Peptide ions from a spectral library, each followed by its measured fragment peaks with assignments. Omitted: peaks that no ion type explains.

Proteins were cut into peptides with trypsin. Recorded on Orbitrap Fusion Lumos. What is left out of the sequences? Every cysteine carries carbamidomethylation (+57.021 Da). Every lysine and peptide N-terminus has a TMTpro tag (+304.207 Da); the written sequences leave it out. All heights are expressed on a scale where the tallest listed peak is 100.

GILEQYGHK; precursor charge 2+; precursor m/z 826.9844
305.214	33	intact tag
362.236	54	b1
447.323	30	a2
451.320	98	y1
475.321	71	b2
588.375	32	y2
645.402	100	y3
717.445	55	b4
808.466	63	y4
817.976	19	precursor-H2O^2+
818.484	27	precursor-H2O^2+ M+1
845.506	91	b5
919.494	21	y5-NH3
936.525	31	y5
1008.570	66	b6
1174.657	31	a8
1178.653	33	y7
1202.646	50	b8
Probability correct: 0.99